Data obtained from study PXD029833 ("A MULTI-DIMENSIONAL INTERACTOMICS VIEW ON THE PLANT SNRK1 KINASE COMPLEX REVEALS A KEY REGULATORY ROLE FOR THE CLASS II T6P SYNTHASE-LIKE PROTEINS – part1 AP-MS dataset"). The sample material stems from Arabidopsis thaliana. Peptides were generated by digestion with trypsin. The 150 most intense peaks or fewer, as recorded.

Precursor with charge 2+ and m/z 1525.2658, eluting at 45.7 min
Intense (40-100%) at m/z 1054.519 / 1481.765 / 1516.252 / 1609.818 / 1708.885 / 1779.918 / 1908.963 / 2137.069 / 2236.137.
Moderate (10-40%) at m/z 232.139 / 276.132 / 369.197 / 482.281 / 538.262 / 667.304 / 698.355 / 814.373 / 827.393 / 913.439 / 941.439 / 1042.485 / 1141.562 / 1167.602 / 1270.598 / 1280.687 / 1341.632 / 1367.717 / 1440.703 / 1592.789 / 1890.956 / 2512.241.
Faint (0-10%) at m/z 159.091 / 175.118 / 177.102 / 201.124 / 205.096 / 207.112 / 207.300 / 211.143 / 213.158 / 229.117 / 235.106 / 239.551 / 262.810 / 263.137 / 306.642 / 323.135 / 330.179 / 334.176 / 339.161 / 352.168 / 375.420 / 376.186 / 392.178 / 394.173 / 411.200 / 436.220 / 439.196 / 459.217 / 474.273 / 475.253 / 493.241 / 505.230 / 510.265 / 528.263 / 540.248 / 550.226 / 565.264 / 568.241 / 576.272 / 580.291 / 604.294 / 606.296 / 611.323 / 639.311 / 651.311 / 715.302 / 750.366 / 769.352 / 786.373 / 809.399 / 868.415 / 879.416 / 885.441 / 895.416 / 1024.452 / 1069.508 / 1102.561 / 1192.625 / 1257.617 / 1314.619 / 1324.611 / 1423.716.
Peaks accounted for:
y1 175.118
a2 177.102
int. SL 201.124
b2 205.096
int. AY-28 207.112
int. VE 229.117
y2 232.139
int. AY 235.106
int. YV 263.137
b3 276.132
int. AYV 334.176
y3-17 352.168
y3 369.197
int. VEF 376.186
int. YVE 392.178
a4 411.200
b4 439.196
int. VEFV 475.253
y4 482.281
int. EFVE 505.230
a5 510.265
b5 538.262
y5 611.323
a6 639.311
b6 667.304
y6 698.355
a7 786.373
b7 814.373
y7 827.393
a8 885.441
b8 913.439
y8 941.439
b9 1042.485
y9 1054.519
b10 1141.562
y10 1167.602
b11 1270.598
y11 1280.687
b12 1341.632
y12 1367.717
b13 1440.703
y13 1481.765
prec-18^2 1516.252
y14-17 1592.789
y14 1609.818
y15 1708.885
y16 1779.918
y17-18 1890.956
y17 1908.963
y19 2137.069
y20 2236.137
y22 2512.241
Ranking:
1. GFAYVEFVEVEAVQNSLILNESELHGR 99%
Modified residues: none | Formula: C137H209N35O44 | Intensity explained: 93% | Cleavages seen: 25 of 26 | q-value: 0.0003